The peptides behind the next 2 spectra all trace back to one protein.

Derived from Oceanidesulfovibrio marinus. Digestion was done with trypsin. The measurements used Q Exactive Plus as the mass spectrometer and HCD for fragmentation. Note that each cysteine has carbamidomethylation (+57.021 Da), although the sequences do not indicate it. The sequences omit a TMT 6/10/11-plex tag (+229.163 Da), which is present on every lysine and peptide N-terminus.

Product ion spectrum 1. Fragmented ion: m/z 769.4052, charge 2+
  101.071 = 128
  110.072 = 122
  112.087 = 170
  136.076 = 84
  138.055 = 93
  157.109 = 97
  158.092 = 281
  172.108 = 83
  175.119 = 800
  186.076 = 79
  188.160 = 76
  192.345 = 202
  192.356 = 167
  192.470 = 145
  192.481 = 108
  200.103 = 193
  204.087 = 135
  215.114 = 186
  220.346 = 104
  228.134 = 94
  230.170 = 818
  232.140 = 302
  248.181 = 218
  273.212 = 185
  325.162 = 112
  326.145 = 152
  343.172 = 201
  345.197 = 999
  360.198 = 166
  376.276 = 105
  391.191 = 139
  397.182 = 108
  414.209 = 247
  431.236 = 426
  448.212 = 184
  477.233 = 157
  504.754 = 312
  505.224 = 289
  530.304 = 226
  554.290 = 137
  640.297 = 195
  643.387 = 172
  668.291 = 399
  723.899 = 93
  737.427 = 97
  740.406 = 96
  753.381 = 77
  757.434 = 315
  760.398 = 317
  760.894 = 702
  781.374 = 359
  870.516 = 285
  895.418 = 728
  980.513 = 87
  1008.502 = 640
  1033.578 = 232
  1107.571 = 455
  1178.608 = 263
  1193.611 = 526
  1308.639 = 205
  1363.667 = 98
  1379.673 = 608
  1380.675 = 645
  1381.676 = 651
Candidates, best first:
#1 DCYLNLVAQGR, probability 0.99
Peak identities: y1 at 175.119 | y2 at 232.140 | y3 at 360.198 | y4 at 431.236 | y5 at 530.304 | y6 at 643.387 | y7 at 757.434 | y8 at 870.516 | y9 at 1033.578 | y10 at 1193.611 | b1 at 345.197 | b2 at 505.224 | b3 at 668.291 | b4 at 781.374 | b5 at 895.418 | b6 at 1008.502 | b7 at 1107.571 | b8 at 1178.608 | y1-H2O at 157.109 | y1-NH3 at 158.092 | y2-NH3 at 215.114 | y3-NH3 at 343.172 | y4-NH3 at 414.209 | y7-NH3 at 740.406 | a2 at 477.233 | a3 at 640.297 | a4 at 753.381 | a6 at 980.513 | precursor-H2O^2 at 760.398 | precursor-NH3^2 at 760.894 | AQ-CO internal at 172.108 | AQ internal at 200.103 | LN internal at 228.134 | imm(Q) at 101.071 | imm(R-NH3) at 112.087 | imm(Y) at 136.076 | whole tag at 230.170

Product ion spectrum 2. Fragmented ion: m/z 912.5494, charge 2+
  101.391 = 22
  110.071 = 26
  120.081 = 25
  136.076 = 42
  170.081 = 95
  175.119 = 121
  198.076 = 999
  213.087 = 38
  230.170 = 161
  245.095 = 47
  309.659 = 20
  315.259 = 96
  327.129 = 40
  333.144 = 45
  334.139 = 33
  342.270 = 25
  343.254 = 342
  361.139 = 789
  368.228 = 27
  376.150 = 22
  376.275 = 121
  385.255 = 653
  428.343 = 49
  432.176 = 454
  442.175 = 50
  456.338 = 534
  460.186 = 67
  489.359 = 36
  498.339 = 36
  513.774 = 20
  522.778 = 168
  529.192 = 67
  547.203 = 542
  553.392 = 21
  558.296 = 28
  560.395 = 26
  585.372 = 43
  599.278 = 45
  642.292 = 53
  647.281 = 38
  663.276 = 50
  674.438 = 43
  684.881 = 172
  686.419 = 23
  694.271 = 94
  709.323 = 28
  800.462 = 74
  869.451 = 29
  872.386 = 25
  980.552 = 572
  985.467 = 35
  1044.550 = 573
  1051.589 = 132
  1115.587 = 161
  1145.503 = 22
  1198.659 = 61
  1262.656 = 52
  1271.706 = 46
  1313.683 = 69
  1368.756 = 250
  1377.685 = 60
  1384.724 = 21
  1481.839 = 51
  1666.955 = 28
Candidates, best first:
#1 ILPPEEEINALK, probability 0.99
Peak identities: y1 at 376.275 | y2 at 489.359 | y3 at 560.395 | y4 at 674.438 | y9 at 1271.706 | y10 at 1368.756 | y10^2 at 684.881 | y11 at 1481.839 | b1 at 343.254 | b2 at 456.338 | b3 at 553.392 | a1 at 315.259 | a2 at 428.343 | whole tag at 230.170

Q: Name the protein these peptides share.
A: glutamate synthase (NADPH) (DQK91_01380, A0A6P1ZLD3).

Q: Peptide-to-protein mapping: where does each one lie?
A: ILPPEEEINALK (166-177), DCYLNLVAQGR (400-410).

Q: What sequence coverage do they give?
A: Of 545 residues, they cover 23 (4%).